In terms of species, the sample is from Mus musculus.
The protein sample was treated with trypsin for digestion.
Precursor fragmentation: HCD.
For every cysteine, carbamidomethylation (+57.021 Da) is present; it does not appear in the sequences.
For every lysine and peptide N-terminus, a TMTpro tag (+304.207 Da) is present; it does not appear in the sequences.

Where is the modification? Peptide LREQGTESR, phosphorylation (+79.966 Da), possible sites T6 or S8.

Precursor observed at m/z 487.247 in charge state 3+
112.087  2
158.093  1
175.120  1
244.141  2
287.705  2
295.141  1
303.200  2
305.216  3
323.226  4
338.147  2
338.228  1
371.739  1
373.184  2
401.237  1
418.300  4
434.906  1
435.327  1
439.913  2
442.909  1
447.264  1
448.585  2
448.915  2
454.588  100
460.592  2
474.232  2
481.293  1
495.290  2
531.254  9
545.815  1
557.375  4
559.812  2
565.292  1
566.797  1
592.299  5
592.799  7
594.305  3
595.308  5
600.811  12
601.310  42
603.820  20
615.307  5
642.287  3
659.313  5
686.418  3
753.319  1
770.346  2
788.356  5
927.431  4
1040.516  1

S8 is the modified position, so the peptide reads LREQGTES[Phospho]R. S8 accounts for b6²⁺ at 495.290 and b7²⁺ at 559.812, which T6 cannot do.

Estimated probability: 99%
Marked peaks:
- y1, 175.12
- b1, 418.30
- b2²⁺, 287.71
- b6²⁺, 495.29
- b7²⁺, 559.81
- y1-NH3, 158.09
- y2-H3PO4, 244.14
- y3-H3PO4, 373.18
- y4-H3PO4, 474.23
- y5-H3PO4, 531.25
- y6-H3PO4, 659.31
- y7-H3PO4, 788.36
- b2-NH3, 557.38
- b3-NH3, 686.42
- parent-H3PO4³⁺, 454.59
- immonium R-NH3, 112.09
- whole tag, 305.22